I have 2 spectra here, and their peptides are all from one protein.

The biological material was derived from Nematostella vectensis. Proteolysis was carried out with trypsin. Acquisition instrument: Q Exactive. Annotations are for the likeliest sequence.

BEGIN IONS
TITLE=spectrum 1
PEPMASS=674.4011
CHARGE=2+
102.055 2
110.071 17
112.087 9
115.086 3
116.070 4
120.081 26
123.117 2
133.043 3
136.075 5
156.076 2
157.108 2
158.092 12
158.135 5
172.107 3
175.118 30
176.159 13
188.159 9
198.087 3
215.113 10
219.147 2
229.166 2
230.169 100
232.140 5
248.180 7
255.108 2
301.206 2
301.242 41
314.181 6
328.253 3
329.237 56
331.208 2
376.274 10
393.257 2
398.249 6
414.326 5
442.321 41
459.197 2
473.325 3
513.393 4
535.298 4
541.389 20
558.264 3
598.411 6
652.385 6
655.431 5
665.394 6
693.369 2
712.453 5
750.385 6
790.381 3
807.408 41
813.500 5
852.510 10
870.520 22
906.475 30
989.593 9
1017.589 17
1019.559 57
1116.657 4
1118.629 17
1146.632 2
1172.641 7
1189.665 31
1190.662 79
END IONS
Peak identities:
112.087  Imm-R-NH3
120.081  Imm-F
157.108  y1-H2O
158.092  y1-NH3
175.118  y1
215.113  y2-NH3
230.169  tag ion
232.140  y2
301.242  a1
314.181  y3-NH3
329.237  b1
331.208  y3
414.326  a2
442.321  b2
513.393  a3
535.298  y5
541.389  b3
598.411  b4
655.431  b5
665.394  precursor-H2O(2+)
693.369  y7
712.453  b6
750.385  y8
790.381  y9-NH3
807.408  y9
813.500  b7
852.510  b8-H2O
870.520  b8
906.475  y10
989.593  a9
1017.589  b9
1019.559  y11
1116.657  b10
Peptide call: [TMT6plex]-VLVGGGTGFVGR
Est. probability: 0.99
Not ruled out: n/a

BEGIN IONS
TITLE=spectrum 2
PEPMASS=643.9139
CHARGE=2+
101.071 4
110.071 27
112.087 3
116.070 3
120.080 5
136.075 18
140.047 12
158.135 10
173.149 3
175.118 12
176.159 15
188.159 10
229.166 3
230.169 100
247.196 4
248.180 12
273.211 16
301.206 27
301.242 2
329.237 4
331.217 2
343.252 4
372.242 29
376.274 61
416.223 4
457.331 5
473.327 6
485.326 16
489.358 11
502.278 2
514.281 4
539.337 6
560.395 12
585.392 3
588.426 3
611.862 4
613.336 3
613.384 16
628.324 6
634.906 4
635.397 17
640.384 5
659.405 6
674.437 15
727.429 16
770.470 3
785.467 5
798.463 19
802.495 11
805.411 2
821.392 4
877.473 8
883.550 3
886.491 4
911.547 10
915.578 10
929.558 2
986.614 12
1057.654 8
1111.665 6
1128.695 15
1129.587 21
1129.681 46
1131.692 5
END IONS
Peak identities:
101.071  Imm-Q
230.169  tag ion
273.211  a1
301.206  b1
372.242  b2
376.274  y1
457.331  a3
485.326  b3
489.358  y2
560.395  y3
585.392  a4
613.384  b4
634.906  precursor-H2O(2+)
635.397  precursor-NH3(2+)
674.437  y4
727.429  b5
770.470  a6
785.467  y5-NH3
798.463  b6
802.495  y5
883.550  a7
911.547  b7
915.578  y6
986.614  y7
Peptide call: [TMT6plex]-AALQNAIK[TMT6plex]
Est. probability: 0.99
Not ruled out: n/a

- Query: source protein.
  Epimerase family protein SDR39U1 (NEMVEDRAFT_v1g161857, A7RRE4).

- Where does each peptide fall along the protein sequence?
  VLVGGGTGFVGR (36-47), AALQNAIK (320-327).

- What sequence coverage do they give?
  Covered residues: 20/327 (6%).